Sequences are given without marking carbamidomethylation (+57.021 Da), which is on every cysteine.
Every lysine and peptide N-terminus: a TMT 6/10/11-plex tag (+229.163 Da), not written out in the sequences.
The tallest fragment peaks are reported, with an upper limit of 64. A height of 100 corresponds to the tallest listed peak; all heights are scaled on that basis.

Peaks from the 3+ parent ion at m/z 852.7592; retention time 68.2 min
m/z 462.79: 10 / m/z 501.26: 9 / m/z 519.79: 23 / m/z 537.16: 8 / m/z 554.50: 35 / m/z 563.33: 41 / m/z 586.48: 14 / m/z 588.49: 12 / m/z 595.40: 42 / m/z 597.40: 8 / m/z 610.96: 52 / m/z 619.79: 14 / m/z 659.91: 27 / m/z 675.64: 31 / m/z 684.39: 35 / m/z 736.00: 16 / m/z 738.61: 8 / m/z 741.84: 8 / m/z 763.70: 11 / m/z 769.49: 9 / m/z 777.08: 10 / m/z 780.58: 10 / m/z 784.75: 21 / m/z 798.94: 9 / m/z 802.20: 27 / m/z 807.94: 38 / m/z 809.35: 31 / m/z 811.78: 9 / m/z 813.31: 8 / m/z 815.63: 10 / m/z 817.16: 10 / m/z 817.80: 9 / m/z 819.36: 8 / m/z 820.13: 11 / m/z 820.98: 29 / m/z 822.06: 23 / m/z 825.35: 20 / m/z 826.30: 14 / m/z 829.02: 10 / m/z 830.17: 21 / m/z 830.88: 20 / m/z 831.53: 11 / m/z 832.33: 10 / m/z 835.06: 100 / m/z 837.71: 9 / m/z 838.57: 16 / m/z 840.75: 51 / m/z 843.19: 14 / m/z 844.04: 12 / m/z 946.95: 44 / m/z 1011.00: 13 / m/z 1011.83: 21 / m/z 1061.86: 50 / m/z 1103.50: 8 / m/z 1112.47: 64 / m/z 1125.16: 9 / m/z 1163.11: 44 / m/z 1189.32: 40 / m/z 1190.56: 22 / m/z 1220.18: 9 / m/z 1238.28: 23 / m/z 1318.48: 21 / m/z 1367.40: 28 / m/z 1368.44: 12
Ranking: {"DGVM[Oxidation]EM[Oxidation]NSIEPAKETTTNV": "firm"}
Modified residues: oxidation on M4 and oxidation on M6 | Chemical formula: C100[13C]8H180N24[15N]2O40S2 | Calculated monoisotopic mass: 2555.2501 Da | Explained intensity: 37% | Cleavages seen: 12 of 18 | From protein: Solute carrier family 2, facilitated glucose transporter member 3 (SLC2A3, P11169) | Protein positions: 478-496 | Species: Homo sapiens
Fragment assignments: 501.26 = b3, 595.40 = y9(2+), 619.79 = b9(2+), 659.91 = y10(2+), 684.39 = b10(2+), 777.08 = b5, 817.16 = y13(2+), 946.95 = b13(2+), 1011.83 = b14(2+), 1061.86 = b15(2+), 1103.50 = b16-H2O(2+), 1112.47 = b16(2+), 1125.16 = b8, 1163.11 = b17(2+), 1189.32 = y9, 1220.18 = b18(2+), 1238.28 = b9, 1318.48 = y10, 1367.40 = b10, 1368.44 = b10 iso1

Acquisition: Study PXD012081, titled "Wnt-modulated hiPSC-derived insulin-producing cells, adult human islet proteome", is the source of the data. The sample derives from Homo sapiens. Proteins were digested with trypsin. Instrument: Orbitrap Fusion, CID. Fragment tolerance: 0.5 m/z.